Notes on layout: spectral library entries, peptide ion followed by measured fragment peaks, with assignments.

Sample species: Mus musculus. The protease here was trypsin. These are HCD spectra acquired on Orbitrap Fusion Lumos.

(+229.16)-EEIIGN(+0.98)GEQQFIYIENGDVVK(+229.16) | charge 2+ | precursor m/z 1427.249
178.198 (rel. int. 8)
178.204 (rel. int. 38)
198.124 (rel. int. 5)
226.118 (rel. int. 23)
230.170 (rel. int. 60) [tag ion]
243.145 (rel. int. 7)
257.124 (rel. int. 5) [int QQ]
331.218 (rel. int. 13) [a1]
354.177 (rel. int. 22)
359.213 (rel. int. 30) [b1]
376.276 (rel. int. 93) [y1]
460.260 (rel. int. 18) [a2]
475.344 (rel. int. 36) [y2]
488.255 (rel. int. 100) [b2]
489.360 (rel. int. 13)
514.208 (rel. int. 9)
540.302 (rel. int. 7)
573.344 (rel. int. 26) [a3]
574.412 (rel. int. 45) [y3]
601.339 (rel. int. 83) [b3]
602.443 (rel. int. 8)
627.293 (rel. int. 5)
686.429 (rel. int. 10) [a4]
689.439 (rel. int. 7) [y4]
714.423 (rel. int. 56) [b4]
731.485 (rel. int. 7)
746.461 (rel. int. 23) [y5]
771.444 (rel. int. 26) [b5]
789.455 (rel. int. 13)
860.504 (rel. int. 23) [y6]
886.471 (rel. int. 75) [b6]
943.494 (rel. int. 6) [b7]
944.495 (rel. int. 8)
972.529 (rel. int. 5)
974.570 (rel. int. 7)
989.546 (rel. int. 17) [y7]
990.548 (rel. int. 19) [y7 M+1]
1072.535 (rel. int. 14) [b8]
1073.538 (rel. int. 14) [b8 M+1]
1102.628 (rel. int. 13) [y8]
1103.630 (rel. int. 18)
1200.592 (rel. int. 13) [b9]
1201.595 (rel. int. 15) [b9 M+1]
1205.666 (rel. int. 5)
1261.682 (rel. int. 11)
1262.685 (rel. int. 16)
1265.692 (rel. int. 23) [y9]
1328.651 (rel. int. 10) [b10]
1329.655 (rel. int. 19)
1360.749 (rel. int. 8)
1361.754 (rel. int. 15) [y10-17]
1378.772 (rel. int. 7) [y10]
1379.779 (rel. int. 9) [y10 M+1]
1419.243 (rel. int. 6)
1475.735 (rel. int. 11)
1476.731 (rel. int. 13)
1526.850 (rel. int. 8)
1589.813 (rel. int. 13)
1690.905 (rel. int. 7)
1753.875 (rel. int. 8)
1900.036 (rel. int. 5)
1901.046 (rel. int. 10)
1902.046 (rel. int. 14)
1970.036 (rel. int. 8)
Reliability: 99%

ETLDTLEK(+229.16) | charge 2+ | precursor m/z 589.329
120.081 (rel. int. 3)
140.071 (rel. int. 9)
158.081 (rel. int. 5)
167.082 (rel. int. 2)
169.133 (rel. int. 2)
178.199 (rel. int. 3)
178.205 (rel. int. 4)
183.113 (rel. int. 2)
185.092 (rel. int. 11)
187.144 (rel. int. 15) [int TL-28]
189.087 (rel. int. 2) [int DT-28]
195.076 (rel. int. 12)
197.129 (rel. int. 3) [int TL-18]
199.071 (rel. int. 3) [int DT-18]
201.123 (rel. int. 3) [int LD-28]
203.103 (rel. int. 11) [a2]
213.087 (rel. int. 23) [b2-18]
215.139 (rel. int. 6) [int TL]
217.082 (rel. int. 10) [int DT]
229.118 (rel. int. 9) [int LD]
230.170 (rel. int. 25) [tag ion]
231.098 (rel. int. 11) [b2]
243.134 (rel. int. 2) [int LE]
280.166 (rel. int. 8)
284.161 (rel. int. 5)
298.176 (rel. int. 2)
308.161 (rel. int. 7)
312.156 (rel. int. 11) [int TLD-18]
326.171 (rel. int. 7) [b3-18]
330.166 (rel. int. 10) [int TLD]
376.276 (rel. int. 64) [y1]
386.260 (rel. int. 2)
395.193 (rel. int. 6)
397.245 (rel. int. 2)
413.204 (rel. int. 3)
441.198 (rel. int. 4) [b4-18]
473.329 (rel. int. 2)
487.308 (rel. int. 12) [y2-18]
489.251 (rel. int. 6)
489.360 (rel. int. 2)
505.319 (rel. int. 100) [y2]
523.344 (rel. int. 2)
524.236 (rel. int. 3)
527.270 (rel. int. 2)
542.246 (rel. int. 7) [b5-18]
549.324 (rel. int. 2)
561.320 (rel. int. 2)
576.283 (rel. int. 3)
618.403 (rel. int. 54) [y3]
661.371 (rel. int. 2)
675.424 (rel. int. 2)
689.367 (rel. int. 5)
689.476 (rel. int. 4)
701.440 (rel. int. 5) [y4-18]
719.450 (rel. int. 50) [y4]
802.394 (rel. int. 3)
802.451 (rel. int. 4)
816.466 (rel. int. 15) [y5-18]
834.477 (rel. int. 53) [y5]
929.550 (rel. int. 3) [y6-18]
947.561 (rel. int. 11) [y6]
1019.592 (rel. int. 3)
1020.590 (rel. int. 9)
1023.599 (rel. int. 6)
Reliability: 99%

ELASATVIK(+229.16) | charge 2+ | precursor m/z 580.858
141.066 (rel. int. 6) [int AS-18]
157.133 (rel. int. 2) [int LA-28]
159.076 (rel. int. 5) [int AS]
173.092 (rel. int. 2) [int AT]
173.128 (rel. int. 4) [int TV-28]
178.200 (rel. int. 8)
178.206 (rel. int. 4)
183.113 (rel. int. 2) [int TV-18]
185.128 (rel. int. 2) [int LA]
197.128 (rel. int. 11)
201.123 (rel. int. 2) [int TV]
212.103 (rel. int. 6)
215.139 (rel. int. 49) [a2]
224.103 (rel. int. 2)
225.123 (rel. int. 8) [b2-18]
230.170 (rel. int. 14) [tag ion]
241.155 (rel. int. 2)
242.113 (rel. int. 9) [int SAT-18]
243.134 (rel. int. 21) [b2]
254.150 (rel. int. 5) [int LAS-18]
260.124 (rel. int. 4) [int SAT]
268.166 (rel. int. 5)
269.150 (rel. int. 3)
270.109 (rel. int. 4)
272.160 (rel. int. 2) [int LAS]
288.119 (rel. int. 1)
296.161 (rel. int. 7) [b3-18]
313.151 (rel. int. 9)
313.187 (rel. int. 3)
314.171 (rel. int. 5) [b3]
325.187 (rel. int. 2)
332.232 (rel. int. 1)
340.187 (rel. int. 2)
341.182 (rel. int. 4)
355.198 (rel. int. 2)
359.250 (rel. int. 2) [y1-17]
365.182 (rel. int. 12)
376.276 (rel. int. 64) [y1]
383.193 (rel. int. 9) [b4-18]
384.225 (rel. int. 2)
386.260 (rel. int. 2)
401.203 (rel. int. 2) [b4]
408.224 (rel. int. 2)
412.219 (rel. int. 2)
426.235 (rel. int. 2)
436.219 (rel. int. 2)
454.230 (rel. int. 2) [b5-18]
489.360 (rel. int. 100) [y2]
537.267 (rel. int. 4)
542.788 (rel. int. 12)
543.039 (rel. int. 8)
555.277 (rel. int. 2) [b6-18]
576.355 (rel. int. 1)
588.428 (rel. int. 35) [y3]
606.366 (rel. int. 2)
645.450 (rel. int. 2)
671.465 (rel. int. 3) [y4-18]
689.476 (rel. int. 47) [y4]
742.502 (rel. int. 4) [y5-18]
760.512 (rel. int. 19) [y5]
829.534 (rel. int. 3) [y6-18]
847.544 (rel. int. 25) [y6]
900.571 (rel. int. 2) [y7-18]
918.581 (rel. int. 13) [y7]
Reliability: 99%